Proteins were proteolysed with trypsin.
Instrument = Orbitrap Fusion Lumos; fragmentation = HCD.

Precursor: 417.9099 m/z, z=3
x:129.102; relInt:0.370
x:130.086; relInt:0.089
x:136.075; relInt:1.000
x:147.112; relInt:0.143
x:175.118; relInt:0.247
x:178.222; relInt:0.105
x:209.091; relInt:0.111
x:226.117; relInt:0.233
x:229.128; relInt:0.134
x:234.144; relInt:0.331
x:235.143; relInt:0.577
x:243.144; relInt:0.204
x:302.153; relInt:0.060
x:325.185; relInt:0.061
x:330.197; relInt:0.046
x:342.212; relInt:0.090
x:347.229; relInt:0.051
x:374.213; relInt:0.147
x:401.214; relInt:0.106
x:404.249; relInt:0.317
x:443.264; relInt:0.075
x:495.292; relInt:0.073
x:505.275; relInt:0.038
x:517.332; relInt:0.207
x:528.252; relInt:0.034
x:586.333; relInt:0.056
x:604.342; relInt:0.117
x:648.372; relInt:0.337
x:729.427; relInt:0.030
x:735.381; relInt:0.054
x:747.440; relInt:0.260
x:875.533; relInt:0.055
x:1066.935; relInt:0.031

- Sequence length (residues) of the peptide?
  Length: 11 residues.

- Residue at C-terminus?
  Lysine, i.e. K.

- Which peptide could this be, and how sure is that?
  YVNKVMIGLSK
Probability correct: 99%

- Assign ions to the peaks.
  129.102 -> y1-H2O, 130.086 -> y1-NH3, 136.075 -> imm Y, 147.112 -> y1, 234.144 -> y2, 235.143 -> a2, 243.144 -> internal NK, 302.153 -> internal MIG, 330.197 -> y3-NH3, 342.212 -> internal VNK, 347.229 -> y3, 404.249 -> y4, 495.292 -> y9++, 505.275 -> b4, 517.332 -> y5, 586.333 -> b5-H2O, 604.342 -> b5, 648.372 -> y6, 729.427 -> y7-H2O, 735.381 -> b6, 747.440 -> y7, 875.533 -> y8

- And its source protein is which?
  Cell entry (Mce) related family protein (MSMEI_1045, I7F7I0), residues 18 to 28; number of other genes with the same peptide: 1.

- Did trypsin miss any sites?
  1 left uncut: after K4.

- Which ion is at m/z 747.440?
  Ion: y7. m/z: 747.440. Corresponds to the last 7 residues (VMIGLSK), charge 1+.